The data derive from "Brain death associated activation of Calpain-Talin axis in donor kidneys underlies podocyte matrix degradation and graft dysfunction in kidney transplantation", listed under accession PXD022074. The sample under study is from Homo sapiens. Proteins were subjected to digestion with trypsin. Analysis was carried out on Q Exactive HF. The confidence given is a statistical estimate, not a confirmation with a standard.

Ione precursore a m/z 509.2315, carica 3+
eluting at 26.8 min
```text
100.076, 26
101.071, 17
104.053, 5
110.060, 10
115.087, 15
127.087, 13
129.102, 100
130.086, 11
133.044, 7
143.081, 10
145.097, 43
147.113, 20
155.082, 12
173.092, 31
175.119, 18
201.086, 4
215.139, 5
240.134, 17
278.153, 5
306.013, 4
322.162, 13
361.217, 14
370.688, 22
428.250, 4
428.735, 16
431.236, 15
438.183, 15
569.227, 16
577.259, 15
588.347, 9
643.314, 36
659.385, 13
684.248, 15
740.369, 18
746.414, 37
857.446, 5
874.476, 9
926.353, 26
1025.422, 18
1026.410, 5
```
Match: ATAEKVNQDMC[+57.0215]MK - 99%
Chemical formula: C60H104N18O22S3 | Matched intensity: 52% | Bond coverage: 9 of 12 | Protein match: Lambda-crystallin homolog (CRYL1, Q9Y2S2) | Protein's organism: Homo sapiens | Neutral mass: 1524.673 Da
Fragment assignments: 101.071 imm(Q), 104.053 imm(M), 129.102 y1-H2O, 130.086 y1-NH3, 133.044 imm(C(cam)), 145.097 a2, 147.113 y1, 155.082 b2-H2O, 173.092 b2, 278.153 y2, 428.250 internal AEKV, 438.183 y3, 569.227 y4, 577.259 y9++, 684.248 y5, 926.353 y7, 1025.422 y8